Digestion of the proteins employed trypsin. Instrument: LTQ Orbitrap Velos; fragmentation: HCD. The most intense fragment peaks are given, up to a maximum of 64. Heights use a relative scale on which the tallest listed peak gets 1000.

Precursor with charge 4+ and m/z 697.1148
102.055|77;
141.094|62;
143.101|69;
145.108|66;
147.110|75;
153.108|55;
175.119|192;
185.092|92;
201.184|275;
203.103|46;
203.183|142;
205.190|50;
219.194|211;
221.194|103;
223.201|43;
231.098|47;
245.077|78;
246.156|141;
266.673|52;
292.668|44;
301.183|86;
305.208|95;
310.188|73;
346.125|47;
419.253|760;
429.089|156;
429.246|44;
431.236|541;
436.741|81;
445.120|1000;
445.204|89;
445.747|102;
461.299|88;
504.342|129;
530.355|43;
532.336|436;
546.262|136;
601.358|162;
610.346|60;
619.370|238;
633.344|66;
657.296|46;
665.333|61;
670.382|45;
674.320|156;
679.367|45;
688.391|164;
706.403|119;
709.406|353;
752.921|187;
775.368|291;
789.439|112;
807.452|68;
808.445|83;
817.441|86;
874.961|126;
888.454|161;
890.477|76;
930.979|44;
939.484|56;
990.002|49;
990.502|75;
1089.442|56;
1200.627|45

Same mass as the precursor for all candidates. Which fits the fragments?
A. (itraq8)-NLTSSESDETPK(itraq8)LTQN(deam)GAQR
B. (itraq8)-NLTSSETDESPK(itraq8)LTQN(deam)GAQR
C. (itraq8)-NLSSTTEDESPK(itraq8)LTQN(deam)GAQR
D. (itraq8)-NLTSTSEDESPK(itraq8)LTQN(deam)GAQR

Chosen: C ((itraq8)-NLSSTTEDESPK(itraq8)LTQN(deam)GAQR).

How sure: 98%
Fragment assignments:
- Imm-E, 102.055
- y1, 175.119
- int SP, 185.092
- int TT, 203.103
- int TE, 231.098
- int ED, 245.077
- whole tag, 305.208
- int TED, 346.125
- b1, 419.253
- y4, 431.236
- a2, 504.342
- int PK(itraq8), 530.355
- b2, 532.336
- y5, 546.262
- b3-H2O, 601.358
- b3, 619.370
- y6-NH3, 657.296
- y6, 674.320
- b4-H2O, 688.391
- b4, 706.403
- y10++, 709.406
- y11++, 752.921
- y7, 775.368
- b5-H2O, 789.439
- b5, 807.452
- y12-H2O++, 808.445
- y12++, 817.441
- y13++, 874.961
- y8, 888.454
- y14++, 939.484
- y15++, 990.002
- y15++ M+1, 990.502